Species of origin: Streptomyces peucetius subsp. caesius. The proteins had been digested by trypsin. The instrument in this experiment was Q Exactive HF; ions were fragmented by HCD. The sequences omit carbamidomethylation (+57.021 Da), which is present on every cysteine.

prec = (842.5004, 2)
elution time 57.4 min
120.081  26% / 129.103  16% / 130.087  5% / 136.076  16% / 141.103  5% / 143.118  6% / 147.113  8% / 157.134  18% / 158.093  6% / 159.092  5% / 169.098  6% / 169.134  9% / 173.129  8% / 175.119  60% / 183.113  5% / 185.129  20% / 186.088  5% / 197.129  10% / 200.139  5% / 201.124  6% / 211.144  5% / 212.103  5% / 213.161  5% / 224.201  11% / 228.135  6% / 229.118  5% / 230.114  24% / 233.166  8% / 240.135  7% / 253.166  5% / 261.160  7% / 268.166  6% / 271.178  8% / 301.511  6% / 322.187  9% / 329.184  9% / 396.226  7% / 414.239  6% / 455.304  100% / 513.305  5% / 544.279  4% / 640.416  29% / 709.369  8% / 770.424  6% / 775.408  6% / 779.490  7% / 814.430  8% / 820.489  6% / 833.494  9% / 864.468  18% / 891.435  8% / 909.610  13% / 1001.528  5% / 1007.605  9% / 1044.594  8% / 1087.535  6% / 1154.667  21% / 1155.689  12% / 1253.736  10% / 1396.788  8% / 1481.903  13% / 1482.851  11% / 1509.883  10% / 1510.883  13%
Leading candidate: AITQVFDLRPAAIIR
Certainty: 0.99
Modified residues: none
Formula: C77H130N22O20
Share of listed intensity explained: 67%
Bonds covered: 7 of 14
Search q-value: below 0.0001
Species: Streptomyces peucetius
Observed mass: 1682.986 Da
Stretches of unproven order: A1-I2, T3-Q4, F6-D7, L8-R9, P10-I13
Ion assignments:
175.119 → y1
640.416 → y6
909.610 → y8
455.304 → y8++
185.129 → b2
414.239 → b4
513.305 → b5
775.408 → b7
1044.594 → b9
1396.788 → b13
1509.883 → b14
158.093 → y1-NH3
271.178 → y2-NH3
779.490 → y7-NH3
1007.605 → y9-NH3
1154.667 → y10-NH3
1253.736 → y11-NH3
1482.851 → y13-NH3
268.166 → b3-H2O
396.226 → b4-H2O
157.134 → a2
833.494 → precursor-H2O++
141.103 → internal PA-CO
169.098 → internal PA
200.139 → internal QV-CO
201.124 → internal DL-CO
212.103 → internal TQ-H2O
228.135 → internal QV
229.118 → internal DL
230.114 → internal TQ
240.135 → internal PAA
329.184 → internal TQV
120.081 → Imm-F
1510.883 → b14 isotope